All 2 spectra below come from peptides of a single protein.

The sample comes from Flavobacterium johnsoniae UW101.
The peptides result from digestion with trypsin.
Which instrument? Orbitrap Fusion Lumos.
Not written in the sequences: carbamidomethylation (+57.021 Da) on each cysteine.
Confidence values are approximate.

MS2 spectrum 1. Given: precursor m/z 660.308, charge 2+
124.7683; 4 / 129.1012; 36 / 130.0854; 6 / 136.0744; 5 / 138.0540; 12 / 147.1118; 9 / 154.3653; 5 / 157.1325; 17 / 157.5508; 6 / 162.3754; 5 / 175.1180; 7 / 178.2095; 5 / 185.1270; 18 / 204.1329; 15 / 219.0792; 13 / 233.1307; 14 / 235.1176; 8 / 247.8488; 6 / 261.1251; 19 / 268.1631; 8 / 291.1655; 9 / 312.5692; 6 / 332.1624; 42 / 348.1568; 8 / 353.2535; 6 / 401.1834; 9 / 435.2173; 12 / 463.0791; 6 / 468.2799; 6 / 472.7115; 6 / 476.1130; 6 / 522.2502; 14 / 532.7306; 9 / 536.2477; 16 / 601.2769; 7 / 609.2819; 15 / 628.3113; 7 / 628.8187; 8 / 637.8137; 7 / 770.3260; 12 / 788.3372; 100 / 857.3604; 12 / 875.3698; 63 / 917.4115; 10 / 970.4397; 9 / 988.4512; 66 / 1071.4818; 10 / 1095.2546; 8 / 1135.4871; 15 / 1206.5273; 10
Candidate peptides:
1. IAM[Dioxidation]LSYSSGSSGK, 0.90
Interpreted peaks:
- 147.1118: y(1)+ +K
- 204.1329: y(2)+ +G
- 291.1655: y(3)+ +S
- 435.2173: y(5)+ +GS
- 522.2502: y(6)+ +S
- 609.2819: y(7)+ +S
- 1135.4871: y(11)+
- 1206.5273: y(12)+ +A
- 185.1270: b(2)+ +IA
- 348.1568: b(3)+ +M[Dioxidation]
- 129.1012: y(1)-H2O+
- 130.0854: y(1)-NH3+
- 157.1325: a(2)+
- 136.0744: imm. Y

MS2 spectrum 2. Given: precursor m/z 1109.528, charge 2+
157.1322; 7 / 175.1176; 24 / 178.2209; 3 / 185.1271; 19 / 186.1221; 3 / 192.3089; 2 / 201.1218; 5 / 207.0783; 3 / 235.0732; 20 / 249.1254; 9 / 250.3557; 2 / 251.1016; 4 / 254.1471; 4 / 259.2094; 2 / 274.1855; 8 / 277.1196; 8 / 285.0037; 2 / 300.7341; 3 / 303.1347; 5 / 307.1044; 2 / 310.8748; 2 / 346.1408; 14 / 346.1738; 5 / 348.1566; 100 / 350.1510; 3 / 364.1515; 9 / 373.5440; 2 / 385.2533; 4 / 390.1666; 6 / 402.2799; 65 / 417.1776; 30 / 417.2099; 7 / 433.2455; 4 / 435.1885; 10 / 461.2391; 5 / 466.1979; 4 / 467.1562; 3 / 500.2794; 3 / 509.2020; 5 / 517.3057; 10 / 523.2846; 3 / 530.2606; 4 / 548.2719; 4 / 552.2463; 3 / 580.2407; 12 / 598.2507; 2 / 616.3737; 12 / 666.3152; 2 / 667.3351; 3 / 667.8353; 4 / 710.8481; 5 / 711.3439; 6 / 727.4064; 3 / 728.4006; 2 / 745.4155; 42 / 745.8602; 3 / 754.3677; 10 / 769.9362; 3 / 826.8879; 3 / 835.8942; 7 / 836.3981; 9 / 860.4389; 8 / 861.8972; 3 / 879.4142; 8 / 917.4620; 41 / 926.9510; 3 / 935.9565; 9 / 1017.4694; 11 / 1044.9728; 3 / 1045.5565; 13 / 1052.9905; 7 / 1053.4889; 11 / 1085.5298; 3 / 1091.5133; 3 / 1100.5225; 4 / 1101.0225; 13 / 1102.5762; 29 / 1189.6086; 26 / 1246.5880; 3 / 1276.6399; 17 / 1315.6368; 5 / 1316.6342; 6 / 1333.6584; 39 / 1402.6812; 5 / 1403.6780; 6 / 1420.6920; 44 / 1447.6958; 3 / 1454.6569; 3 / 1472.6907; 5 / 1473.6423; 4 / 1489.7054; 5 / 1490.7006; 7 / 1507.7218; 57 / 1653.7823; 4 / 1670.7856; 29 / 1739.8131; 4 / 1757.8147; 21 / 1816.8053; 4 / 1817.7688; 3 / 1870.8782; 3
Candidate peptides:
1. IAM[Dioxidation]LSYSSGSSGKGDEVDKVR, 0.90
Interpreted peaks:
- 175.1176: y(1)+ +R
- 274.1855: y(2)+ +V
- 402.2799: y(3)+ +K
- 517.3057: y(4)+ +D
- 616.3737: y(5)+ +V
- 745.4155: y(6)+ +E
- 860.4389: y(7)+ +D
- 917.4620: y(8)+ +G
- 1045.5565: y(9)+ +K
- 1102.5762: y(10)+ +G
- 1189.6086: y(11)+ +S
- 1276.6399: y(12)+ +S
- 1333.6584: y(13)+ +G
- 667.3351: y(13)++
- 1420.6920: y(14)+ +S
- 710.8481: y(14)++
- 1507.7218: y(15)+ +S
- 754.3677: y(15)++
- 1670.7856: y(16)+ +Y
- 835.8942: y(16)++
- 1757.8147: y(17)+ +S
- 879.4142: y(17)++
- 935.9565: y(18)++ +L
- 1017.4694: y(19)++ +M[Dioxidation]
- 1052.9905: y(20)++ +A
- 185.1271: b(2)+ +IA
- 348.1566: b(3)+ +M[Dioxidation]
- 461.2391: b(4)+ +L
- 548.2719: b(5)+ +S
- 1473.6423: b(15)+
- 385.2533: y(3)-NH3+
- 500.2794: y(4)-NH3+
- 727.4064: y(6)-H2O+
- 1316.6342: y(13)-NH3+
- 1402.6812: y(14)-H2O+
- 1403.6780: y(14)-NH3+
- 1489.7054: y(15)-H2O+
- 1490.7006: y(15)-NH3+
- 826.8879: y(16)-H2O++
- 1739.8131: y(17)-H2O+
- 926.9510: y(18)-H2O++
- 530.2606: b(5)-H2O+
- 157.1322: a(2)+
- 433.2455: a(4)+
- 1100.5225: p-H2O++
- 1101.0225: p-NH3++
- 186.1221: int. GK
- 201.1218: int. LS
- 207.0783: int. AM[Dioxidation]-CO
- 235.0732: int. AM[Dioxidation]
- 249.1254: int. M[Dioxidation]L-CO
- 251.1016: int. SY
- 277.1196: int. M[Dioxidation]L
- 346.1408: int. M[Dioxidation]LS-H2O
- 364.1515: int. M[Dioxidation]LS
- 435.1885: int. AM[Dioxidation]LS
- 667.8353: y(13)++ M+1
- 711.3439: y(14)++ M+1
- 836.3981: y(16)++ M+1
- 1053.4889: y(20)++ M+1

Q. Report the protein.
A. Phosphate acetyltransferase (Fjoh_3529, A5FE25).

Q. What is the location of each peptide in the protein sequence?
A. IAMLSYSSGSSGK (570-582), IAMLSYSSGSSGKGDEVDKVR (570-590).

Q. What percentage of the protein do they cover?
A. 3%, that is 21 of 697 residues.